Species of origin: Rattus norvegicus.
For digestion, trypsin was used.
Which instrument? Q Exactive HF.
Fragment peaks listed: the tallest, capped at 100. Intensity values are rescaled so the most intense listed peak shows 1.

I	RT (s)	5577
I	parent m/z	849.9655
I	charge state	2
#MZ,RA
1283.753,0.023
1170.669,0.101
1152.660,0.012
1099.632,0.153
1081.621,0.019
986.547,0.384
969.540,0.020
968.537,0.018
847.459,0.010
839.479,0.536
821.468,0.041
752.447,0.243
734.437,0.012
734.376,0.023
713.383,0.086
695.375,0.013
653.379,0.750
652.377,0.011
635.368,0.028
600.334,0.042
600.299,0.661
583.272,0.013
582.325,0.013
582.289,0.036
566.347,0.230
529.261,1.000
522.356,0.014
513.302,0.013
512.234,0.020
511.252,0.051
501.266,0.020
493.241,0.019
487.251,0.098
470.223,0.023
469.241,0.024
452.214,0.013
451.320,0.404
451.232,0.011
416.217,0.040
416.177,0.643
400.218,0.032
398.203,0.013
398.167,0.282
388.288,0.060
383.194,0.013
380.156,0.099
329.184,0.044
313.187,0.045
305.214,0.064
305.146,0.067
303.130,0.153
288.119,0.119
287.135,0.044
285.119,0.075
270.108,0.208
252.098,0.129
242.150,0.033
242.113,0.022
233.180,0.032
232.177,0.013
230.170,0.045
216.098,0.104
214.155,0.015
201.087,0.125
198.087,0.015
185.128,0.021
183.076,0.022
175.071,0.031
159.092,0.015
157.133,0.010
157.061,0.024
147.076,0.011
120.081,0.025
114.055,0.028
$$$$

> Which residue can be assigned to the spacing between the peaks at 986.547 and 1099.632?
For a gap of 113.085, the match is leucine or isoleucine (L/I), with residue mass 113.084.

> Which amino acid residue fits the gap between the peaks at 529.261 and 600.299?
The interval measures 71.038 and matches alanine (A), residue mass 71.037.

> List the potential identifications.
[+42.0106]-ASSQLALFSVSDK[+304.2071] (confidence 99%)

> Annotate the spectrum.
* 529.261 = b5
* 653.379 = y3
* 600.299 = b6
* 416.177 = b4
* 839.479 = y5
* 451.320 = y1
* 986.547 = y6
* 398.167 = b4-H2O
* 752.447 = y4
* 566.347 = y2
* 270.108 = b3-H2O
* 303.130 = SSQ internal
* 1099.632 = y7
* 201.087 = b2
* 288.119 = b3
* 216.098 = SQ internal
* 1170.669 = y8
* 713.383 = b7
* 285.119 = SSQ-H2O internal
* 305.214 = whole tag
* 511.252 = b5-H2O
* 313.187 = QLA internal
* 329.184 = SQL internal
* 821.468 = y5-H2O
* 582.289 = b6-H2O
* 242.150 = QL internal
* 400.218 = SQLA internal
* 175.071 = SS internal
* 635.368 = y3-H2O
* 114.055 = b1
* 120.081 = immonium F
* 157.061 = SS-H2O internal
* 1283.753 = y9
* 183.076 = b2-H2O
* 185.128 = LA internal
* 501.266 = a5
* 512.234 = b5-NH3
* 969.540 = y6-H2O isotope
* 1081.621 = y7-H2O
* 968.537 = y6-H2O
* 198.087 = SQ-H2O internal
* 214.155 = QL-CO internal
* 695.375 = b7-H2O
* 583.272 = b6-NH3
* 734.437 = y4-H2O
* 1152.660 = y8-H2O
* 147.076 = SS-CO internal
* 157.133 = LA-CO internal

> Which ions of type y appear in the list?
y1, y2, y3, y4, y5, y6, y7, y8 and y9.

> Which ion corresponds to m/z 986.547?
What appears at m/z 986.547 is y6, namely the last 6 residues (FSVSDK), charge 1+.